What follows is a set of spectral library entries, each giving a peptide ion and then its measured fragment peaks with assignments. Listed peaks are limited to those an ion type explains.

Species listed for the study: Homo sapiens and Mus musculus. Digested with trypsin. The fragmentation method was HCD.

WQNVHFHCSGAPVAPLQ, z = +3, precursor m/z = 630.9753
110.07 19 imm. H
120.08 24 imm. F
130.05 51 y1-NH3
147.08 100 y1
159.09 15 imm. W
260.16 18 y2
268.16 15 internal-APV
315.14 7 b2
339.20 5 y3-H2O
357.21 43 y3
428.25 6 y4
589.75 5 b10-H2O++
590.24 7 b10-NH3++
598.76 17 b10++
634.27 90 b11++
674.29 5 b12-NH3++
682.80 35 b12++
732.33 30 b13++
767.85 23 b14++
812.39 8 b6
949.44 5 b7
1196.51 5 b10
1239.54 8 a11
1250.53 6 b11-NH3
1267.54 52 b11
Certainty: 0.99

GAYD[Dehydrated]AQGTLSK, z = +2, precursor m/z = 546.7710
129.07 40 b2
129.10 66 y1-H2O
130.09 23 y1-NH3
136.08 100 imm. Y
147.11 48 y1
216.14 9 y2-H2O
234.14 24 y2
292.13 5 b3
389.14 5 b4
460.18 5 b5
487.29 8 y5-H2O
505.30 18 y5
615.35 5 y6-H2O
616.33 7 y6-NH3
686.38 9 y7-H2O
687.37 6 y7-NH3
704.40 5 y7
746.31 5 b8
783.39 4 y8-H2O
784.39 6 y8-NH3
801.41 30 y8
831.40 6 a9
859.41 5 b9
928.41 5 b10-H2O
964.46 21 y9
Certainty: 0.90

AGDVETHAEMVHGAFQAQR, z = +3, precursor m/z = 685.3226
110.07 76 imm. H
120.08 3 imm. F
129.07 10 b2
175.12 13 y1
187.11 10 internal-DV-CO
195.09 6 internal-HG
201.12 3 internal-VE-CO
209.10 5 internal-HA
215.10 4 internal-DV
229.12 4 internal-VE
239.11 6 internal-TH
244.09 49 b3
272.12 2 internal-GDV
303.18 2 y2
315.17 22 a4
332.13 2 internal-AEM
343.16 6 b4
350.15 3 internal-ETH-H2O
368.16 3 internal-ETH
374.21 5 y3
439.19 6 internal-ETHA
444.21 3 a5
457.73 47 y8++
472.20 3 b5
502.28 7 y4
507.26 4 y9++
555.25 3 b6-H2O
572.79 3 y10++
604.29 15 y16+++
637.31 7 y11++
639.28 9 b12++
642.63 8 y17+++
649.34 17 y5
661.64 14 y18+++
667.79 8 b13++
672.83 22 y12++
679.32 7 p-H2O+++
679.65 10 p-NH3+++
682.31 4 a7
703.31 4 b14++
710.31 7 b7
720.38 19 y6
741.36 36 y13++
777.40 100 y7
781.34 7 b8
791.88 39 y14++
840.88 3 b16++
847.40 13 y15-H2O++
856.40 39 y15++
905.93 10 y16++
910.39 15 b9
914.46 50 y8
963.45 4 y17++
991.96 4 y18++
1013.53 13 y9
1041.43 26 b10
1112.50 4 a11
1122.49 3 b11-H2O
1140.50 28 b11
1144.56 10 y10
1273.61 12 y11
1344.65 11 y12
Certainty: 0.99

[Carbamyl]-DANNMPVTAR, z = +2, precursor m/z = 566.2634
112.09 7 imm. R-NH3
131.04 7 a1
158.09 5 y1-NH3
159.04 10 b1
175.12 31 y1
212.07 4 b2-H2O
230.08 8 b2
246.16 6 y2
272.17 5 y5++
300.13 4 internal-ANN
344.12 4 b3
347.20 9 y3
441.14 7 b4-NH3
446.27 9 y4
458.16 13 b4
526.30 4 y5-NH3
543.32 100 y5
674.37 23 y6
771.39 4 y7-NH3
788.41 25 y7
885.42 9 y8-NH3
902.45 9 y8
956.47 5 y9-NH3
Certainty: 0.85